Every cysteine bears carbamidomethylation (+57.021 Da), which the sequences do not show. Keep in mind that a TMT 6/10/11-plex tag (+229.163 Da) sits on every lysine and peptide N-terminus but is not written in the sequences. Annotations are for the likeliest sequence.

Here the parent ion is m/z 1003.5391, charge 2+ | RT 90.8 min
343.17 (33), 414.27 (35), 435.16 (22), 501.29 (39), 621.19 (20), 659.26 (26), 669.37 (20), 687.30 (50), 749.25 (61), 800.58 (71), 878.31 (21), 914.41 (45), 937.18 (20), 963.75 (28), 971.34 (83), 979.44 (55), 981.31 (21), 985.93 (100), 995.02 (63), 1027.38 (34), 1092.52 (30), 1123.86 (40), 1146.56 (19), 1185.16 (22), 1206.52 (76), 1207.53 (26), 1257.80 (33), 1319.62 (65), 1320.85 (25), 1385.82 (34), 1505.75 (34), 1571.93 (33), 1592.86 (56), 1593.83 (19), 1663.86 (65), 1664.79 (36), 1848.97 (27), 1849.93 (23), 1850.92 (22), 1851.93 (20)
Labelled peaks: [(435.16, "y3 +PYR"), (621.19, "y4 +W"), (749.25, "y5 +Q"), (878.31, "y6 +E"), (979.44, "y7 +T"), (1092.52, "y8 +L"), (1206.52, "y9 +N"), (1319.62, "y10 +I"), (1505.75, "y11 +W"), (1592.86, "y12 +S"), (1663.86, "y13 +A"), (343.17, "b1 +L"), (414.27, "b2 +A"), (501.29, "b3 +S"), (687.30, "b4 +W"), (800.58, "b5 +I"), (914.41, "b6 +N"), (1027.38, "b7 +L"), (1257.80, "b9 +TE"), (1385.82, "b10 +Q"), (1571.93, "b11 +W"), (669.37, "b4-H2O"), (659.26, "a4"), (1207.53, "y9+i"), (1593.83, "y12+i"), (1664.79, "y13+i")]
Rank 1: LASWINLTEQWPYR [firm]
Precursor mass error: +0.6 ppm | Species: Homo sapiens | Neutral mass: 2005.064 Da | Residues whose order the peaks leave open: P12-R14

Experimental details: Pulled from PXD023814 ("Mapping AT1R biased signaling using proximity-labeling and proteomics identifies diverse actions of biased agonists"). The specimen is from Homo sapiens. Conditions of this sample: material: cells (streptavidin-enriched proximity-labeled proteins); genotype: doxycycline-inducible AT1R-APEX overexpression; extract: biotin-streptavidin enrichment; method: TMT multiplexed labeling, Orbitrap. The digestion used trypsin. Peptides were fragmented with CID. Fragments were measured at unit resolution, so match them within 0.5 m/z.